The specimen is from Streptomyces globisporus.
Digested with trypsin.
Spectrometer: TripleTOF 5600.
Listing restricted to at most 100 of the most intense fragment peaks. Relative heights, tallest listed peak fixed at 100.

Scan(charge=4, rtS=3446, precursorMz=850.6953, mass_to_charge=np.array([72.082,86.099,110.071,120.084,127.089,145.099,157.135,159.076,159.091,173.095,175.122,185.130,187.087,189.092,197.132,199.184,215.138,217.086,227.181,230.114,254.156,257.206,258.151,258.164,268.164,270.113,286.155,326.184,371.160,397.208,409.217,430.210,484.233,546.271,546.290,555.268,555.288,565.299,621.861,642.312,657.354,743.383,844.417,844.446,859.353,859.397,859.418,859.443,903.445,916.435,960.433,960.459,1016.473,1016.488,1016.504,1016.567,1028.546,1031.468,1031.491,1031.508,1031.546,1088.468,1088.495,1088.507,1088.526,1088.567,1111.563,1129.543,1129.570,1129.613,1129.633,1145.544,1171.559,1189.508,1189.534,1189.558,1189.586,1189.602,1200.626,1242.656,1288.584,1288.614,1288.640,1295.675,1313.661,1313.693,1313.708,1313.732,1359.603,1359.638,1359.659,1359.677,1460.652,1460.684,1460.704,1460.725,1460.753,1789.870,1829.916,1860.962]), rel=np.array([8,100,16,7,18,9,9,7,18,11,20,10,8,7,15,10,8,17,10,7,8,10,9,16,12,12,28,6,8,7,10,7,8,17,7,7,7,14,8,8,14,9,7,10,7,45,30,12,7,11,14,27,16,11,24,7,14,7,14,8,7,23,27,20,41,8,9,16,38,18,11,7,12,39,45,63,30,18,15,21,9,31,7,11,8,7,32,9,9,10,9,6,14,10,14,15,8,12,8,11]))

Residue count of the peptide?
The peptide has 32 residues.

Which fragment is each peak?
72.08 (imm V) | 86.10 (imm L/I) | 110.07 (imm H) | 157.14 (internal-LA-CO) | 159.08 (internal-AS) | 159.09 (imm W) | 175.12 (y1) | 185.13 (internal-LA) | 215.14 (internal-IT) | 230.11 (internal-TGA) | 258.16 (a2) | 286.16 (b2) | 409.22 (y3) | 430.21 (y7²⁺) | 546.27 (y4) | 565.30 (b10²⁺) | 657.35 (b12²⁺) | 859.40 (y7) | 960.46 (y8) | 1016.50 (b9) | 1031.49 (y9) | 1088.51 (y10) | 1111.56 (b10-H2O) | 1129.57 (b10) | 1171.56 (y11-H2O) | 1189.56 (y11) | 1242.66 (b11) | 1288.64 (y12) | 1295.68 (b12-H2O) | 1313.71 (b12) | 1359.66 (y13) | 1460.70 (y14) | 1789.87 (y17)

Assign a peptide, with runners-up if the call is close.
VWTTDKDGILLALLASEITAVTGATPSEHYAR
Est. probability: 99%

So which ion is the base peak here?
The ion observed at m/z 86.099 is imm L/I. It represents the immonium ion of leucine or isoleucine.

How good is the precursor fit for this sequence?
Referenced to the computed m/z of 850.7003, the error is -5.9 ppm.

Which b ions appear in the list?
b2, b9, b10, b11 and b12.

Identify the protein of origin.
Alpha-D-glucose phosphate-specific phosphoglucomutase (D3105_02535, A0A423V629), residues 405 to 436; it is shared, with other genes numbering 1.